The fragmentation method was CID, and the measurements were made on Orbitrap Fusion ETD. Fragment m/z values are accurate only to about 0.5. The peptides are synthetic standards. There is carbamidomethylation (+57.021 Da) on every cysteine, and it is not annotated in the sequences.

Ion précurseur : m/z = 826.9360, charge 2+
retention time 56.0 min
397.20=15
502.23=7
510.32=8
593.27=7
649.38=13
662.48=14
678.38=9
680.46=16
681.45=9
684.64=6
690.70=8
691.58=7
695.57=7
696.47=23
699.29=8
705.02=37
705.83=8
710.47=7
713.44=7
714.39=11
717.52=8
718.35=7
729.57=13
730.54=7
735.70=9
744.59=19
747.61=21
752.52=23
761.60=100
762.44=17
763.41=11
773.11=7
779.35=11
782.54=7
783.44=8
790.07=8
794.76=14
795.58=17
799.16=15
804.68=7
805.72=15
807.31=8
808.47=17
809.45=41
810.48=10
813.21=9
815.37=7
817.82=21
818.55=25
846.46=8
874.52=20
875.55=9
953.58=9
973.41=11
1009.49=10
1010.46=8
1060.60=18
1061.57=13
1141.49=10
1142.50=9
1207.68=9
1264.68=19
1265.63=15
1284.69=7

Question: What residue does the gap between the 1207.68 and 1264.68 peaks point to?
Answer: gap=57.00; residue=glycine (G); residue mass=57.02

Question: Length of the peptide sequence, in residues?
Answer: Length: 16 residues.

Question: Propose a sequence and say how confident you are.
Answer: M[Oxidation]AGLGFWGHPAGPLLL [0.99]

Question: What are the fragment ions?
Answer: [(680.46, "y7"), (874.52, "y9"), (1060.60, "y10"), (1207.68, "y11"), (1264.68, "y12"), (593.27, "b6"), (779.35, "b7"), (973.41, "b9"), (1141.49, "b11"), (705.02, "b14^2"), (761.60, "b15^2"), (662.48, "y7-H2O"), (817.82, "p-H2O^2"), (681.45, "y7+i"), (875.55, "y9+i"), (1061.57, "y10+i"), (1142.50, "b11+i"), (1265.63, "y12+i")]